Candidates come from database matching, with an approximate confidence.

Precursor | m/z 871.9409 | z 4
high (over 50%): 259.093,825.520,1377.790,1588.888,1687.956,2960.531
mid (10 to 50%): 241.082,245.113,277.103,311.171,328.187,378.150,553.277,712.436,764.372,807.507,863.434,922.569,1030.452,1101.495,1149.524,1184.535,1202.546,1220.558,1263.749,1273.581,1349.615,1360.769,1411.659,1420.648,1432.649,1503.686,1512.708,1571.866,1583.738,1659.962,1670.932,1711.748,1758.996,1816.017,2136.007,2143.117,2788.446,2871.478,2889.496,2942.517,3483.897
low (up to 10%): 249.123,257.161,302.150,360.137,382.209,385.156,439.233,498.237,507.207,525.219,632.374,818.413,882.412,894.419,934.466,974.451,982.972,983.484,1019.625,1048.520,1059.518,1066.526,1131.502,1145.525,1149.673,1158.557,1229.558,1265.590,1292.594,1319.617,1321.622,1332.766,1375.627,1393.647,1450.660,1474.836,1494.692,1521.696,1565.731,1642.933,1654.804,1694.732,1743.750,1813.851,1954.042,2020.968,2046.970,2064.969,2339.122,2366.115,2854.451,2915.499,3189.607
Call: DLVQKKIPPPFNPNVAGPDDIRNFDTAFTEE
Estimated probability: 99%
Also possible: none
Share of listed intensity explained: 63%; Backbone bonds with an ion: 18 of 30; From protein: Serine/threonine-protein kinase Sgk3 (SGK3, Q96BR1); Location: 426-456; Measured neutral mass: 3483.734 Da; Residues whose order the peaks leave open: D1-V3, Q4-K6, P10-F11, P18-D20, I21-D25
Labelled peaks: b12 at 1377.79, b7 at 825.52, y2-H2O at 259.09, b27 at 2960.53, b14 at 1588.89, b15 at 1687.96, b16 at 1759.00, b26 at 2889.50, b26-H2O at 2871.48, b27-H2O at 2942.52, internal PPPFN at 553.28, y3 at 378.15, y23-NH3++ at 1273.58, b17 at 1816.02, b12-NH3 at 1360.77, b25 at 2788.45, b7-H2O at 807.51, a15 at 1659.96, y2 at 277.10, b6 at 712.44, internal PNV at 311.17, b20 at 2143.12, b3 at 328.19, b8 at 922.57, b14-NH3 at 1571.87, b11 at 1263.75, b15-NH3 at 1670.93, y4 at 525.22, internal PPPF at 439.23, b13 at 1474.84, y24-H2O++ at 1321.62, y3-H2O at 360.14, b9 at 1019.63, y4-H2O at 507.21, b11++ at 632.37, internal PNVA at 382.21, internal FT at 249.12, internal QK at 257.16

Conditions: The material is from Homo sapiens. The sample: strain: HEK 293T cells (expression host); material: purified recombinant Sgk3 protein; extract: GluC digest. The protein sample was treated with Glu-C for digestion. MS/MS acquired on Q Exactive. Fragment m/z values are singly charged equivalents where a charge could be assigned, and as recorded otherwise.